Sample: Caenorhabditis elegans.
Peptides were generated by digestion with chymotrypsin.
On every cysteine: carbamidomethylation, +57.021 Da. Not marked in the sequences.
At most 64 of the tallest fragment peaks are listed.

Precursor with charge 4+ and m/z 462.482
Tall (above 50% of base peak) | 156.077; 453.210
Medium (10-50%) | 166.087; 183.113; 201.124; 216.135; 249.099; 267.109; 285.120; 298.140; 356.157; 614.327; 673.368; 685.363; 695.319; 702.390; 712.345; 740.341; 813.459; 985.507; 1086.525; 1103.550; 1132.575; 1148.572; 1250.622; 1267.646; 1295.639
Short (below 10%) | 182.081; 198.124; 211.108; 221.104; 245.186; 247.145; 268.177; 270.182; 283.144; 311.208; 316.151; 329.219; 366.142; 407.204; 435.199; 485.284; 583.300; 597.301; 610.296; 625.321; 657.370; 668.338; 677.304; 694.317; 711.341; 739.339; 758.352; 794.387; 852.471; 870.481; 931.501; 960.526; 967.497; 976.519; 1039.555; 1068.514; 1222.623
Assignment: KREAEAKGDFYVPAEH (99%)
Modified residues: none; Chemical formula: C82H123N23O26; Matched intensity: 52%; Bonds covered: 12 of 15; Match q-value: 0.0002; From protein: Large ribosomal subunit protein uL30 (rpl-7, O01802); Termini: one end was not made by the enzyme; Order not fixed by the main ion series: K1-A4
Labelled peaks:
  156.077 y1
  267.109 y2-H2O
  268.177 b2-NH3
  285.120 y2
  298.140 PAE internal
  356.157 y3
  435.199 y4-H2O
  453.210 y4
  485.284 b4
  597.301 b5-NH3
  614.327 b5
  657.370 a6
  668.338 b6-NH3
  685.363 b6
  813.459 b7
  852.471 b8-H2O
  870.481 b8
  967.497 b9-H2O
  985.507 b9
  1132.575 b10
  1267.646 a11
  1295.639 b11